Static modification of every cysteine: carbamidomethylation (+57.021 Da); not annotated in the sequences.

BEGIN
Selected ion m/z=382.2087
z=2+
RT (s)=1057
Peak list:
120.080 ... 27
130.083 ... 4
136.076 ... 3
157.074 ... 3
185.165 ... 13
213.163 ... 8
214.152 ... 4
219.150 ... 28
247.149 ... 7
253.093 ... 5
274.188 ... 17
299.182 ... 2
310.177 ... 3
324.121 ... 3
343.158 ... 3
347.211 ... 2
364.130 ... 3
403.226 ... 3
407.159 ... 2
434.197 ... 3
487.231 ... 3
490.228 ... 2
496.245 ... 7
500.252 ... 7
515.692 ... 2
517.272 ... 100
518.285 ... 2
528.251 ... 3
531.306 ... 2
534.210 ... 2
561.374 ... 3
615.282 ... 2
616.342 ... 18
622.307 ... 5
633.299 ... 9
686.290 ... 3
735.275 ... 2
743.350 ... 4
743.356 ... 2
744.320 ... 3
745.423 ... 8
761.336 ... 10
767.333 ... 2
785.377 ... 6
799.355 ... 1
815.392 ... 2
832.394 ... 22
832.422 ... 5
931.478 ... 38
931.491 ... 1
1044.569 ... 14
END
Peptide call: FVAGDVR (0.65)
Neutral mass: 762.403 Da
Ions assigned: [(517.272, "y5"), (219.150, "a2"), (120.080, "immonium F"), (616.342, "y6"), (274.188, "y2"), (500.252, "y5-NH3"), (247.149, "b2"), (490.228, "b5")]

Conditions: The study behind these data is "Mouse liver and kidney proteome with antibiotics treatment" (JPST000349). Species of origin: Mus musculus. The protein sample was treated with trypsin for digestion. Instrument for these spectra: TripleTOF 5600.